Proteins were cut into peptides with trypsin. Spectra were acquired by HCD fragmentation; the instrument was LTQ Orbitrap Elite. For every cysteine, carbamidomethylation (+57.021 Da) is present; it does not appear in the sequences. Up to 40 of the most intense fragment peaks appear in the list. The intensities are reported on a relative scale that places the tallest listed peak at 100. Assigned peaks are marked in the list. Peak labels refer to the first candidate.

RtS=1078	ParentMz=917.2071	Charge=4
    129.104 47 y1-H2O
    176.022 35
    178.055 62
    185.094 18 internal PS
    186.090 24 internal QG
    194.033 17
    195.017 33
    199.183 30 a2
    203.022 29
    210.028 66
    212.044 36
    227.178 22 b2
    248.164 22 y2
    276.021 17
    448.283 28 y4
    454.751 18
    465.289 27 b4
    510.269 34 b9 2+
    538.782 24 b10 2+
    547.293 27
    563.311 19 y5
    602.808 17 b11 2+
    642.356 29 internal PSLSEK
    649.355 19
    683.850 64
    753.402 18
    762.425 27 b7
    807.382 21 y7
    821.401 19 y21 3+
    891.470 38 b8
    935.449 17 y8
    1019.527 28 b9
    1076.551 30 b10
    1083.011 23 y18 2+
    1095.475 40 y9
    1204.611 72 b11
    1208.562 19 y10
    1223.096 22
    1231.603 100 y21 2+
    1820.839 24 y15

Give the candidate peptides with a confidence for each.
LLTHPAEEQGQPSLSEKPQVCQLCQEDDSLTK, probability 90%